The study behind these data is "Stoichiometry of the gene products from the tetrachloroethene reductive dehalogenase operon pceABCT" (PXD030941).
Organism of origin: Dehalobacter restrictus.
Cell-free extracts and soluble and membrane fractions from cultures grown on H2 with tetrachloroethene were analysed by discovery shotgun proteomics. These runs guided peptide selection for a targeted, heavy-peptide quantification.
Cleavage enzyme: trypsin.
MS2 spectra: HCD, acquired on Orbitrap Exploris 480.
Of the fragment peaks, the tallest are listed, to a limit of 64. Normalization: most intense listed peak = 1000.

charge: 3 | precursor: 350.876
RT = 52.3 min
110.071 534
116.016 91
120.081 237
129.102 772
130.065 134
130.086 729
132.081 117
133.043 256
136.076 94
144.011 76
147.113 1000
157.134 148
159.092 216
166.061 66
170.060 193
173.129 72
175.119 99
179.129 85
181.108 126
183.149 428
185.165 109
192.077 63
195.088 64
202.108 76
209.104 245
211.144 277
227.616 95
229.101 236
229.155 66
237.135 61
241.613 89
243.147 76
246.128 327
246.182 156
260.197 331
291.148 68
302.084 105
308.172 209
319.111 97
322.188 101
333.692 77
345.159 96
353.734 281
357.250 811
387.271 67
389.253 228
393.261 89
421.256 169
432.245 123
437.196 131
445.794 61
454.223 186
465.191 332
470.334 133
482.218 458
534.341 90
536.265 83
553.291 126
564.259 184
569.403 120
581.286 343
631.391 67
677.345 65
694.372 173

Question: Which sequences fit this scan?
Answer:
1. C[+57.0215]LAHVIPLK [confident]

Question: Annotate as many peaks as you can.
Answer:
- y1, 147.113
- y2, 260.197
- y3, 357.250
- y3(2+), 179.129
- y4, 470.334
- y5, 569.403
- y6(2+), 353.734
- y7(2+), 389.253
- y8(2+), 445.794
- b3, 345.159
- b4, 482.218
- b4(2+), 241.613
- b5, 581.286
- b5(2+), 291.148
- b6, 694.372
- y1-18, 129.102
- y1-17, 130.086
- a1, 133.043
- a2, 246.128
- a4, 454.223
- a5, 553.291
- AH-28 internal, 181.108
- IP-28 internal, 183.149
- AH internal, 209.104
- IP internal, 211.144
- HV internal, 237.135
- AHV internal, 308.172
- LAH internal, 322.188
- LAHV internal, 421.256
- imm(H), 110.071

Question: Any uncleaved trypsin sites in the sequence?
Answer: Zero.

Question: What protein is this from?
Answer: DegV family EDD domain-containing protein (GQ588_13655, A0A857DLK3), residues 22 to 30.